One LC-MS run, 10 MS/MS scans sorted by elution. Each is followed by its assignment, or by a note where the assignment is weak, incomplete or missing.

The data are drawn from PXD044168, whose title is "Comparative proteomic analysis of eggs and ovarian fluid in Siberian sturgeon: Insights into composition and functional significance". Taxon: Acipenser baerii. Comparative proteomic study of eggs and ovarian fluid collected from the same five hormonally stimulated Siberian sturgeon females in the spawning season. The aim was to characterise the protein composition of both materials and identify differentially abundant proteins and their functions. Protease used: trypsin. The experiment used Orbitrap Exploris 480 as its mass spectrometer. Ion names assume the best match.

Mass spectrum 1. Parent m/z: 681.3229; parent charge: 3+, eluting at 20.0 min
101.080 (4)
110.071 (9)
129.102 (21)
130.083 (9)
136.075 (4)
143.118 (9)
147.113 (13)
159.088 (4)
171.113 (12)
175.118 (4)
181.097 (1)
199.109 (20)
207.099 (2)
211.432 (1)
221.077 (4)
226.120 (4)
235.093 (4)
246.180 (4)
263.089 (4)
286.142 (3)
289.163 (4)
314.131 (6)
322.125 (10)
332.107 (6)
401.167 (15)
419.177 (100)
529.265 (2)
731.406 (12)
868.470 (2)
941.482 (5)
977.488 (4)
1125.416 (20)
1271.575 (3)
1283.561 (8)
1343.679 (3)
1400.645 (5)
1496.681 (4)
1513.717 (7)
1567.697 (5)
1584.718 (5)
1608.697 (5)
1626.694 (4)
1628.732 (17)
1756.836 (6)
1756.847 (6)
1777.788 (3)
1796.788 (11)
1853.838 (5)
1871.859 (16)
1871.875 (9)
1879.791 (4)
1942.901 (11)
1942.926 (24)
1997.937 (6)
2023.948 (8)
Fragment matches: none
Top hit: no peptide assigned

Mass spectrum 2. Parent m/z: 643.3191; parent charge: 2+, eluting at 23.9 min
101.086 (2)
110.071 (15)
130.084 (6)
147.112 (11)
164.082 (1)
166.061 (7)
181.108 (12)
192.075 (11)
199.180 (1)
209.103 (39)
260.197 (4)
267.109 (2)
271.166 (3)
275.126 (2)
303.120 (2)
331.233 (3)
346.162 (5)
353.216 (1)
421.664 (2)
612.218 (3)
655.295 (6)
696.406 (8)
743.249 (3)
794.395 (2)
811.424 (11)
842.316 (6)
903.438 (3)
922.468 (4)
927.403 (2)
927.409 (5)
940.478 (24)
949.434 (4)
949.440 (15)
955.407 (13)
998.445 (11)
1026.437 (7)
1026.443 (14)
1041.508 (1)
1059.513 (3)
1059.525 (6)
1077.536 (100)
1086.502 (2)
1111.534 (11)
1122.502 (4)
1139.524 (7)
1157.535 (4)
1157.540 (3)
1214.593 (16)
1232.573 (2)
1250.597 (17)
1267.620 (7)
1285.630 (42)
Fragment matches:
1077.536 → y9+
1285.630 → precursor+
209.103 → b2+
940.478 → y8+
1214.593 → y10+
110.071 → imm H
1026.443 → b9+
955.407 → b8+
181.108 → a2+
147.112 → y1+
998.445 → a9+
1111.534 → a10+
1139.524 → b10+
842.316 → b7+
1059.525 → y9-H2O+
130.084 → y1-NH3+
927.409 → a8+
346.162 → b3+
260.197 → y2+
922.468 → y8-H2O+
743.249 → b6+
331.233 → y3+
612.218 → b5+
275.126 → internal HH
267.109 → internal HE
421.664 → b7++
Top hit: AHHEDMVLALK, carrying a sodium ion in place of a proton (+21.982 Da) at an undetermined site (strong)

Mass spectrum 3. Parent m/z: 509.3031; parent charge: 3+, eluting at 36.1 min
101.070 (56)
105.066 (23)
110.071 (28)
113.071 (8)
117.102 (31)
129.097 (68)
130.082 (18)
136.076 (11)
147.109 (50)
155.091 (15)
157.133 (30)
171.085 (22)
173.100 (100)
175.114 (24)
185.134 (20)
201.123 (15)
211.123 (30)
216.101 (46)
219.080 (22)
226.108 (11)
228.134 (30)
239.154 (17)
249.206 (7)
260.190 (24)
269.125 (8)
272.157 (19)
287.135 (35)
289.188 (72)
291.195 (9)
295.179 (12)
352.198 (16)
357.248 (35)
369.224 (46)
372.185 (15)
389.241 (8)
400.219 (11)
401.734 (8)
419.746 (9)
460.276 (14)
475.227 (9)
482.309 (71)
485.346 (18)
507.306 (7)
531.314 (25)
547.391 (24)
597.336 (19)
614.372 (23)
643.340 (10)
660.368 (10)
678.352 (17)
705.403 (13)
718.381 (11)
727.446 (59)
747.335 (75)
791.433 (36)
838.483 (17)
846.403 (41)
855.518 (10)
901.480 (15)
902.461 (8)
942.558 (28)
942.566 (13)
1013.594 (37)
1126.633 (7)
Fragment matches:
101.070 → imm Q
1013.594 → y9+
357.248 → y3+
485.346 → y4+
201.123 → b2+
942.566 → y8+
400.219 → b4+
855.518 → y7+
507.306 → y9++
Top hit: LSQALASQ[+0.9840]LQKPIK (weak) or LSQALASQLQ[+0.9840]KPIK (weak)
These differ only in where the modification sits.

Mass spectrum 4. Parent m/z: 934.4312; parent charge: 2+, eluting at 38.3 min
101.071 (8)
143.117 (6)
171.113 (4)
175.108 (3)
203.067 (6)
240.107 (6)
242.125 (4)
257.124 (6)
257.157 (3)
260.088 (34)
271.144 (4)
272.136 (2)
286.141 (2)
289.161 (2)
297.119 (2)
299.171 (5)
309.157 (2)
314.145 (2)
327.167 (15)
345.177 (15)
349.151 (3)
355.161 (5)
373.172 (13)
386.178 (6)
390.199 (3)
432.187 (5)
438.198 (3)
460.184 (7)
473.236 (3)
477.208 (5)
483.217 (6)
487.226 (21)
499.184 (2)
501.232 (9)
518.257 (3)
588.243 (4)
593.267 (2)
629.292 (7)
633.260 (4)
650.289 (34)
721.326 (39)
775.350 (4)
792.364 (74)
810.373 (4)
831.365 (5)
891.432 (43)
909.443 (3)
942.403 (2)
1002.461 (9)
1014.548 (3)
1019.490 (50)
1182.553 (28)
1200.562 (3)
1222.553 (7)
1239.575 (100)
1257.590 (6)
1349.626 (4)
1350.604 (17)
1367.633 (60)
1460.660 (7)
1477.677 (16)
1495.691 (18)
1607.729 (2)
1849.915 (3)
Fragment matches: none
Top hit: none found

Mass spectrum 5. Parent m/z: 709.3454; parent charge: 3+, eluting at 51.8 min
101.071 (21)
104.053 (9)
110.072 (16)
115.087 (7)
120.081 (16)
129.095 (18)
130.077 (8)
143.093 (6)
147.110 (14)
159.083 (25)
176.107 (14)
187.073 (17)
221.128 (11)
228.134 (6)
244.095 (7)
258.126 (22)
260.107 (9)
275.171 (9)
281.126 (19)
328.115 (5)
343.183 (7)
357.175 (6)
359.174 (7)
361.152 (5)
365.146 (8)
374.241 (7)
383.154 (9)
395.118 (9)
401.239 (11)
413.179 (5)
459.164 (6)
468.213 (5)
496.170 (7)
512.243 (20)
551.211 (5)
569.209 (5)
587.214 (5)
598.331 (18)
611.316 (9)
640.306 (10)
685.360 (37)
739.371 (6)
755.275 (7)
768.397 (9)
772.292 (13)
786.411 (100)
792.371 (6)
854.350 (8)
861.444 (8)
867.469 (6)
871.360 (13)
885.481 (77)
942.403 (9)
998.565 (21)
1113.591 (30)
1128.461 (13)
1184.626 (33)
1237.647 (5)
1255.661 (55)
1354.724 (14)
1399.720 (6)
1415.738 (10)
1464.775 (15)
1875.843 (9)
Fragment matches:
786.411 → y7+
885.481 → y8+
1255.661 → y12+
685.360 → y6+
1184.626 → y11+
1113.591 → y10+
998.565 → y9+
101.071 → imm Q
598.331 → y5+
187.073 → b2+
110.072 → imm H
1464.775 → y14-H2O+
147.110 → y1+
1354.724 → y13+
871.360 → b8+
772.292 → b7+
1128.461 → b11+
401.239 → internal IVTS
942.403 → b9+
275.171 → y2+
260.107 → internal MQ
104.053 → imm M
768.397 → y7-H2O+
395.118 → b4-NH3+
343.183 → y6++
374.241 → y3+
244.095 → internal DQ
359.174 → internal MQV
755.275 → b7-NH3+
496.170 → b5-NH3+
228.134 → internal QV
357.175 → internal VAAD
867.469 → y8-H2O+
1237.647 → y12-H2O+
413.179 → internal TSSH
361.152 → internal TMQ
Top hit: ADQD[-18.0106]TMQVAADIVTSSHVQK (weak) or ADQDT[-18.0106]MQVAADIVTSSHVQK (very weak)
These differ only in where the modification sits.

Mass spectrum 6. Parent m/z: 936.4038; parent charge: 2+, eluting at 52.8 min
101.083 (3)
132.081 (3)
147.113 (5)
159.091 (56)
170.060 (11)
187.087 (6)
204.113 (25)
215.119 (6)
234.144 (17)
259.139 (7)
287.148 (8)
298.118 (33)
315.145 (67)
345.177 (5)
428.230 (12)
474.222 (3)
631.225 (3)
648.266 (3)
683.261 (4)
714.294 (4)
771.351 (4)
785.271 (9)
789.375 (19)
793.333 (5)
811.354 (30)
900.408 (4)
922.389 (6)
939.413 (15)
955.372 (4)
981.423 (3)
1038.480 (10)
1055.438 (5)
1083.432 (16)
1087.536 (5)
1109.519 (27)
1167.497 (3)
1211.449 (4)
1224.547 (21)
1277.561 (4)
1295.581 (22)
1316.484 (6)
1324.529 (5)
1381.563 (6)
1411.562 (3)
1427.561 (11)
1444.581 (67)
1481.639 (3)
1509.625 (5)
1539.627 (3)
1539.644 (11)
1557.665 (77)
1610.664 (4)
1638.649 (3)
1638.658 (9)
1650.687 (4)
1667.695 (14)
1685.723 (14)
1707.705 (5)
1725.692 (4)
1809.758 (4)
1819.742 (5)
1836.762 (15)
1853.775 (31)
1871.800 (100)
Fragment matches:
1871.800 → precursor+
1557.665 → y14+
315.145 → b2+
1444.581 → y13+
159.091 → imm W
298.118 → b2-NH3+
1295.581 → y12+
1224.547 → y11+
789.375 → y7+
234.144 → y2+
1083.432 → b9+
1667.695 → y15-H2O+
1685.723 → y15+
428.230 → b3+
1539.644 → y14-H2O+
1427.561 → y13-NH3+
785.271 → b6+
1638.658 → b14+
287.148 → a2+
1381.563 → b12+
147.113 → y1+
1055.438 → a9+
1087.536 → y10+
1707.705 → b15-H2O+
1509.625 → b13+
345.177 → y3-H2O+
1610.664 → a14+
955.372 → b8+
900.408 → y8-NH3+
1277.561 → y12-H2O+
1725.692 → b15+
474.222 → y4-NH3+
648.266 → b5+
Top hit: WQIC[+45.9877]ADAVQPSNQESK plus a sodium ion in place of a proton (+21.982 Da), site not determined (strong)

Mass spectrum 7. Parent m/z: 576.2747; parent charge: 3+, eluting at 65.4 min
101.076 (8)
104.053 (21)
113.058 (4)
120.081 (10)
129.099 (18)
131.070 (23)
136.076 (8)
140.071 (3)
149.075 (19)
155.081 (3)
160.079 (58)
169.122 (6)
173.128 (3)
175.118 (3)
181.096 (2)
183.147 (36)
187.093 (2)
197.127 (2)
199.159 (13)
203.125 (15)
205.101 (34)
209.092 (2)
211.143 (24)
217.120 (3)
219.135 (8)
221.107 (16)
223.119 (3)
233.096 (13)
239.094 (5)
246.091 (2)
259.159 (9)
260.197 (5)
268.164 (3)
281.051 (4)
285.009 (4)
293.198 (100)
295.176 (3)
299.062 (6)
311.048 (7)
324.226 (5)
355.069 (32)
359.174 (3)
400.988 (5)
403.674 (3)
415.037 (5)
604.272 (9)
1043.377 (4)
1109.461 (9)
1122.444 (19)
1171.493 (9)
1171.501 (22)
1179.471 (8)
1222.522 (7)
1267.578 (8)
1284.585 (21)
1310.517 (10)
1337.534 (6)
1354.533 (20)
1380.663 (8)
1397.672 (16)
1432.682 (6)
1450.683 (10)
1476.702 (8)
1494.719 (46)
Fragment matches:
1494.719 → y13+
205.101 → a2+
1171.501 → y10+
104.053 → imm M
1284.585 → y11+
1354.533 → b12+
1397.672 → y12+
233.096 → b2+
1109.461 → b10+
1476.702 → y13-H2O+
324.226 → internal PIL
260.197 → y2+
359.174 → internal MNI
Top hit: MTPILPDSTDMNILK with a calcium ion in place of two protons (+37.947 Da) (unlocalised) (strong)

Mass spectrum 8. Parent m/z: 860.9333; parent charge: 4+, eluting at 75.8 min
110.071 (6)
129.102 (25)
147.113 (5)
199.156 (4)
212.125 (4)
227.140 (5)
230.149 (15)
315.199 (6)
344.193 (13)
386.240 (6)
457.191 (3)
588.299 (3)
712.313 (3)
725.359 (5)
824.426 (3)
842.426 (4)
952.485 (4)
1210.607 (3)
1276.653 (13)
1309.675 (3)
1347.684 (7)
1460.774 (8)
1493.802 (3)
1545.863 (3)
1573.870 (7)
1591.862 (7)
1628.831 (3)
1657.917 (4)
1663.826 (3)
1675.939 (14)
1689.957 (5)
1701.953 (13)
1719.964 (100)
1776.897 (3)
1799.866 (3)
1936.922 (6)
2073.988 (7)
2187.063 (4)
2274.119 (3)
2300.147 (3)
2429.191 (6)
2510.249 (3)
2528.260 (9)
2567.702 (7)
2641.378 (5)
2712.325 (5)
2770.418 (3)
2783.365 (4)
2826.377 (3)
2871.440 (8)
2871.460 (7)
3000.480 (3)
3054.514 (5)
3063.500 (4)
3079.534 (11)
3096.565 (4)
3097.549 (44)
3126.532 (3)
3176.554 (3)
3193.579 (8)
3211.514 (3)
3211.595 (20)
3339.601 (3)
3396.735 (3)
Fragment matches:
3097.549 → y27+
129.102 → y1-H2O+
3211.595 → y28+
230.149 → b2+
344.193 → b3+
3079.534 → y27-H2O+
2528.260 → y22+
3193.579 → y28-H2O+
2871.440 → y25+
2073.988 → y18+
315.199 → y3+
1936.922 → y17+
110.071 → imm H
386.240 → y4+
2429.191 → y21+
725.359 → y7+
147.113 → y1+
2187.063 → y19+
212.125 → b4-H2O++
952.485 → y9+
2300.147 → y20+
3000.480 → y26+
1799.866 → y16+
824.426 → y8+
588.299 → y6+
2510.249 → y22-H2O+
3126.532 → b27+
457.191 → internal PETE
Top hit: TKNPETEIVEILHHLVQNNQEQVHSDAPAK + a sodium ion in place of a proton (+21.982 Da) (site open) (strong)

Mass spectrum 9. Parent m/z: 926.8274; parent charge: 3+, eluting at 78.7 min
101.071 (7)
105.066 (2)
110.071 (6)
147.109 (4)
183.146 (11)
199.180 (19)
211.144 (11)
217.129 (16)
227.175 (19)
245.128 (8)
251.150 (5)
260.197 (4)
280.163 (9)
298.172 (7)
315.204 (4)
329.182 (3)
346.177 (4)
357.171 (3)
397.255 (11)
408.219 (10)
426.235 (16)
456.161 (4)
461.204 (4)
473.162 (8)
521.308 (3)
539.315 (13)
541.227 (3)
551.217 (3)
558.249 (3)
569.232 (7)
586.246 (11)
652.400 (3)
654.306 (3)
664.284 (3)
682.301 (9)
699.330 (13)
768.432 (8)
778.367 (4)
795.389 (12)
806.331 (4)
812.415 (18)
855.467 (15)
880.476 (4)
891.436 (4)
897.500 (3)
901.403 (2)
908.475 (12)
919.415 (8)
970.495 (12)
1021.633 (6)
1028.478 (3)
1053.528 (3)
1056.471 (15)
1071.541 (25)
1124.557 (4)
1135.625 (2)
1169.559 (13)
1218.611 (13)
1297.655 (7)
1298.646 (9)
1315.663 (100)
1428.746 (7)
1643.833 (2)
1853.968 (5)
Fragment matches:
1315.663 → y12+
1071.541 → y10+
199.180 → a2+
227.175 → b2+
812.415 → b7+
426.235 → internal PLSQ
855.467 → y8+
539.315 → internal PLSQL
1218.611 → y11+
795.389 → b7-NH3+
970.495 → y9+
908.475 → b8-NH3+
211.144 → internal IP
397.255 → y3+
1298.646 → y12-NH3+
768.432 → y7+
473.162 → internal N[+0.9840]NNE
245.128 → internal PF
101.071 → imm Q
1428.746 → y13+
1297.655 → y12-H2O+
110.071 → imm H
1853.968 → y17+
251.150 → internal IH
461.204 → internal PFTD
260.197 → y2+
346.177 → internal PFT
329.182 → internal LSQ
1053.528 → y10-H2O+
1135.625 → b10+
1643.833 → y15+
Top hit: LLIN[+0.9840]NNEIPLSQLPFTDSSGNIHIK (weak) or LLINN[+0.9840]NEIPLSQLPFTDSSGNIHIK (weak) or LLINNN[+0.9840]EIPLSQLPFTDSSGNIHIK (very weak)
These differ only in where the modification sits.

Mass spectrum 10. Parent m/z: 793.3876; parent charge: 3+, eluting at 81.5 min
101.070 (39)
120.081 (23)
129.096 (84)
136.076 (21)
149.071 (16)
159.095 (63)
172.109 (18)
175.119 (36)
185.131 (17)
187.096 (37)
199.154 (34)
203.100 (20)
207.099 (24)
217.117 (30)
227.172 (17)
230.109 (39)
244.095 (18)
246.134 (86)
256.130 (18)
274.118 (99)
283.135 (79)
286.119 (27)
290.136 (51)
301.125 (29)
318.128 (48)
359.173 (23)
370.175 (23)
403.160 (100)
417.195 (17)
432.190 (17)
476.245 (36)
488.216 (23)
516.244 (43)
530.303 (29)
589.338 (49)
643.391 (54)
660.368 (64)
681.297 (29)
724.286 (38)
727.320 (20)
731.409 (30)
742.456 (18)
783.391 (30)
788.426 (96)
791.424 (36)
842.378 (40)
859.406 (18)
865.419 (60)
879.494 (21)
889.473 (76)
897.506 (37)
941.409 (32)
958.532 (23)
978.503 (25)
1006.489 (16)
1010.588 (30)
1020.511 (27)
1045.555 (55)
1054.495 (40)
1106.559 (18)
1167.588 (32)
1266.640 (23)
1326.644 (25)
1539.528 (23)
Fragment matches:
1045.555 → y9+
643.391 → y5+
101.070 → imm Q
175.119 → y1+
530.303 → y4+
120.081 → imm F
958.532 → y8+
742.456 → y6+
Top hit: N[+0.9840]GQVGDIFASEDVSDTVLNIQR (strong)